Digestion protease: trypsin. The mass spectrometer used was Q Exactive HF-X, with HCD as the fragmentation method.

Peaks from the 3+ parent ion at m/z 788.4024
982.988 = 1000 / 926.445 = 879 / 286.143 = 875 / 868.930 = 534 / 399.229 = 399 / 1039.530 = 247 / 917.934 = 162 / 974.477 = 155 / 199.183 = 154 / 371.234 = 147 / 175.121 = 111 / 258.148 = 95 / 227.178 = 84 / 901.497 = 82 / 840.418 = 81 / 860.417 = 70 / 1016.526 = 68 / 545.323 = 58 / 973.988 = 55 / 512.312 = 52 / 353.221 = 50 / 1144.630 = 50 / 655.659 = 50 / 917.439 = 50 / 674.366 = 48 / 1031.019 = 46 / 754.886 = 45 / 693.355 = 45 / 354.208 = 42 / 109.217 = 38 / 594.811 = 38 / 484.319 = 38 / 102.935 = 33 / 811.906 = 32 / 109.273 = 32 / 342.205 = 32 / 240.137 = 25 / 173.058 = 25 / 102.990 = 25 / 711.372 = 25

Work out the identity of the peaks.
ion	m/z
y1 +R	175.121
y4 +QNK	545.323
y5 +E	674.366
y7 +NL	901.497
y8 +D	1016.526
y9 +K	1144.630
y11++ +NY	711.372
y12++ +S	754.886
y13++ +N	811.906
y14++ +G	840.418
y15++ +G	868.930
y16++ +D	926.445
y17++ +I	982.988
y18++ +I	1039.530
y18+++	693.355
b2 +GD	173.058
b3 +I	286.143
b4 +I	399.229
b5 +I	512.312
y15-NH3++	860.417
y16-H2O++	917.439
y16-NH3++	917.934
y17-H2O++	973.988
y17-NH3++	974.477
y18-NH3++	1031.019
a3	258.148
a4	371.234
a5	484.319
int. II-CO	199.183
int. II	227.178
int. DII	342.205

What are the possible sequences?
GDIIIDGGNSNYKDNLEQNKR
Chance of being right: 99%